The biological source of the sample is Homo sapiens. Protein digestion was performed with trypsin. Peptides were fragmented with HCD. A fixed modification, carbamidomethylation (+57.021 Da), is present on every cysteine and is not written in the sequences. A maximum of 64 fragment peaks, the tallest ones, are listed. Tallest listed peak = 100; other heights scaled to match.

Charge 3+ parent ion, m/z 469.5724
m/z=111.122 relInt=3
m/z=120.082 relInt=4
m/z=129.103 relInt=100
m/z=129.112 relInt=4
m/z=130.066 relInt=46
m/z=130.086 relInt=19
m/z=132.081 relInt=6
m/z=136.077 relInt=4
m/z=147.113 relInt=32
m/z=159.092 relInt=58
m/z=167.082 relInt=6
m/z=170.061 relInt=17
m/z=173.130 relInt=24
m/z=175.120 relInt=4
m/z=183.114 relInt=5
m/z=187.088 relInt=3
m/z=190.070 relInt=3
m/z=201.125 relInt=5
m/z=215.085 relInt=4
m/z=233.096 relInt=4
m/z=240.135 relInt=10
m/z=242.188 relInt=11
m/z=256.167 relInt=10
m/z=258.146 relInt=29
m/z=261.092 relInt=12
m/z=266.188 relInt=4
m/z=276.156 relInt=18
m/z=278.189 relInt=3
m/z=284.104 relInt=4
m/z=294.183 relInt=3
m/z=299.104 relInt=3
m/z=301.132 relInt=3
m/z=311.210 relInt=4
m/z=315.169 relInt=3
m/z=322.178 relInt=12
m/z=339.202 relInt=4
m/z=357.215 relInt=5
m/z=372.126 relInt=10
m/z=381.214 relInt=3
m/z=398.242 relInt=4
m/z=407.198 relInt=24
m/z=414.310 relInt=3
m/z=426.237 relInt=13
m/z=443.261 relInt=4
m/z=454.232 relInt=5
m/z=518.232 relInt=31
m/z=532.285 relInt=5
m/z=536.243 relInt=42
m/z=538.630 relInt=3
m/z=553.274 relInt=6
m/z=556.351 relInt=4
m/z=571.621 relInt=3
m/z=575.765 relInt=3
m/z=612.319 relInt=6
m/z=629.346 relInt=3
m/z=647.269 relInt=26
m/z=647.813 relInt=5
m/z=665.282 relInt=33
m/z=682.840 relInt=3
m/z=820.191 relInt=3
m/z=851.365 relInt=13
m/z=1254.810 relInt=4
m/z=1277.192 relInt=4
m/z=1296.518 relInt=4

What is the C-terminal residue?
Lysine, written K.

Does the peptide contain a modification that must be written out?
Negative.

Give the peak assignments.
147.113 → y(1)+ +K
276.156 → y(2)+ +E
407.198 → y(3)+ +M
536.243 → y(4)+ +E
665.282 → y(5)+ +E
851.365 → y(6)+ +W
242.188 → b(2)+ +IK
556.351 → b(5)+ +SLN
129.103 → y(1)-H2O+
130.086 → y(1)-NH3+
258.146 → y(2)-H2O+
130.066 → y(2)-NH3++
518.232 → y(4)-H2O+
647.269 → y(5)-H2O+
311.210 → b(3)-H2O+
173.130 → int(SL-CO)
183.114 → int(SL-H2O)
201.125 → int(SL)
233.096 → int(EM-CO)
261.092 → int(EM)
301.132 → int(NW)
315.169 → int(SLN)
443.261 → int(KSLN)
159.092 → immonium W

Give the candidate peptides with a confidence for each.
IKSLNWEEMEK (prob. 0.98)

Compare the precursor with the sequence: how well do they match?
Theoretical m/z = 469.5710, thus error = +3.0 ppm.

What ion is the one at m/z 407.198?
That peak, m/z 407.198, is y(3)+: the last 3 residues (MEK), charge 1+.

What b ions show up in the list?
b2 and b5.

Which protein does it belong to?
Proteasome assembly chaperone 2 (PSMG2, Q969U7), residues 155 to 165.